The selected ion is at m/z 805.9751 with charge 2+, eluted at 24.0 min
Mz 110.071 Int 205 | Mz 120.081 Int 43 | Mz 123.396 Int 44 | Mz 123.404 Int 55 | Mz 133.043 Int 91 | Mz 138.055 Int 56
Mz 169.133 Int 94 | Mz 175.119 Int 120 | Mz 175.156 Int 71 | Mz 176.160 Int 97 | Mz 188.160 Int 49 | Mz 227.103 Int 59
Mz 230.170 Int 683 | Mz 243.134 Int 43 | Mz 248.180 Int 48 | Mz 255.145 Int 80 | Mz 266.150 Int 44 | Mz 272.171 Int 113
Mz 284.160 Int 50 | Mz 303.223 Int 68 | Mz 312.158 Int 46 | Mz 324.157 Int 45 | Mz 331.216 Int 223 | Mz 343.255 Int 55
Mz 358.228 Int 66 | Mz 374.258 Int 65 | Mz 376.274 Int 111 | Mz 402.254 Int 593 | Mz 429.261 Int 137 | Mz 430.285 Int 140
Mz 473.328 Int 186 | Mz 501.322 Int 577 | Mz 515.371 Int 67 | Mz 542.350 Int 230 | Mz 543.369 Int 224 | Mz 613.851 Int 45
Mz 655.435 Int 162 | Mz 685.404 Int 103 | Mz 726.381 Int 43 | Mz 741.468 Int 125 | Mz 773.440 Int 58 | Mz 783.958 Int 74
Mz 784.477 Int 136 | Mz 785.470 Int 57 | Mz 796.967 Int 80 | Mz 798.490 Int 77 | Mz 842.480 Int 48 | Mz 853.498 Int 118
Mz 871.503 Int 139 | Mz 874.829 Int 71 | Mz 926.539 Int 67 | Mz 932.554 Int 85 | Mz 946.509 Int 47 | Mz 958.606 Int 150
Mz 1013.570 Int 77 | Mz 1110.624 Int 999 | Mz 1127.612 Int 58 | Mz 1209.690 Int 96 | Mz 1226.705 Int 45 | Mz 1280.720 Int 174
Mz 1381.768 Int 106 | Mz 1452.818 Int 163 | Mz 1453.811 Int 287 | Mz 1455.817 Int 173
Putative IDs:
#1 (tmt)-TAVPSLQSNVLPR [almost certain]
Modified residues: a TMT 6/10/11-plex tag on the N-terminus | Formula: C68[13C]4H124N19[15N]O21 | Monoisotopic mass: 1609.9354 Da | Mass error: +0.1 ppm | Bond coverage: 10 of 12 | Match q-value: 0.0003 | From protein: Endoplasmic reticulum junction formation protein lunapark (LNPK, A0A8V0ZQ31) | Residues: 231-243 | Organism: Gallus gallus | Order not shown by the fragments: P4-S5, V10-L11
Peaks accounted for: 175.12 y1, 272.17 y2, 1110.62 y10, 1209.69 y11, 1280.72 y12, 331.22 b1, 402.25 b2, 501.32 b3, 685.40 b5, 798.49 b6, 926.54 b7, 1013.57 b8, 1127.61 b9, 255.15 y2-NH3, 303.22 a1, 374.26 a2, 473.33 a3, 796.97 prec-H2O++, 266.15 int(VPS-H2O), 284.16 int(VPS), 230.17 whole tag

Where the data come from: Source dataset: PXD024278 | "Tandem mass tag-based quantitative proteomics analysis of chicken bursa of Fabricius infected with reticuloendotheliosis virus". This sample is of Gallus gallus origin. Sample conditions: strain: specific-pathogen-free chicken; material: bursa of Fabricius; fraction: 5. Cleavage enzyme: trypsin. Run on Q Exactive Plus, fragmented with HCD.